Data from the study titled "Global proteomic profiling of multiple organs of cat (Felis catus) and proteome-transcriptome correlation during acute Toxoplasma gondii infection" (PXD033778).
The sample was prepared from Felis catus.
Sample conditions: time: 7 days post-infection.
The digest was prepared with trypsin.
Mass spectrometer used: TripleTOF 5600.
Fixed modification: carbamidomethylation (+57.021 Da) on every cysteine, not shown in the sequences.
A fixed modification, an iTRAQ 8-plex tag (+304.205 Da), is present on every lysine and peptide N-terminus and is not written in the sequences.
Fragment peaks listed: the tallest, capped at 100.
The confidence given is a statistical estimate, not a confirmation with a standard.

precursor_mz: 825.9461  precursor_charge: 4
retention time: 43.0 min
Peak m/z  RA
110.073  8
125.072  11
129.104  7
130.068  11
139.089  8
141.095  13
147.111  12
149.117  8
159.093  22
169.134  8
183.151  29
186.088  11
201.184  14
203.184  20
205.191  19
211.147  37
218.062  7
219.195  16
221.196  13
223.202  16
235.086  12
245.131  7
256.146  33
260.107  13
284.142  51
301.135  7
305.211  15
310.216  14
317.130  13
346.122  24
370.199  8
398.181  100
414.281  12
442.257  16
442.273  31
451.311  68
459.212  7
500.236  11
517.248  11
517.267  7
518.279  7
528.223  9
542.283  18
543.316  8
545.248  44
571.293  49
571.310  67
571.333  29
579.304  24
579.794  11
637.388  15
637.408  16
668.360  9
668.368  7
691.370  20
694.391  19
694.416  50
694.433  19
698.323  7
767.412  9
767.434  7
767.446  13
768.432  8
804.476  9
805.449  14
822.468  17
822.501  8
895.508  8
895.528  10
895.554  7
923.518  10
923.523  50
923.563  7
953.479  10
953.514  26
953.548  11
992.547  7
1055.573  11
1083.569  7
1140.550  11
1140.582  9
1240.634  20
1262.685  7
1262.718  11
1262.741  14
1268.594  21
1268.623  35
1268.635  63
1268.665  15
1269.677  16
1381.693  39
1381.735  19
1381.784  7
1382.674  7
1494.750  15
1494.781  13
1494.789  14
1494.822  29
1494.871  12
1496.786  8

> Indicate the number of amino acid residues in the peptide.
Number of residues: 23.

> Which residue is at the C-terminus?
Lysine, written K.

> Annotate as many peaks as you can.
{"y1+ +K": 451.311, "y2+ +W": 637.388, "y3+ +G": 694.416, "y4+ +Q": 822.468, "y5+ +M": 953.514, "y8+ +PLV": 1262.718, "b1+ +H": 442.273, "b2+ +E": 571.310, "b3+ +P": 668.368, "b4+ +V": 767.434, "b6+ +GV": 923.523, "b7+ +C": 1083.569, "b7++": 542.283, "b8+ +G": 1140.582, "b9+ +Q": 1268.635, "b10+ +I": 1381.735, "b10++": 691.370, "b11+ +I": 1494.789, "y4-NH3+": 805.449, "y6-NH3++": 518.279, "a1+": 414.281, "a2+": 543.316, "a6+": 895.528, "a9+": 1240.634, "int GVC": 317.130, "int PWN": 398.181, "int PWNF": 545.248, "immonium H": 110.073, "immonium W": 159.093, "intact tag": 305.211}

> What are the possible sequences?
HEPVGVCGQIIPWNFPLVMQGWK 99%

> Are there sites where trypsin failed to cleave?
No, none.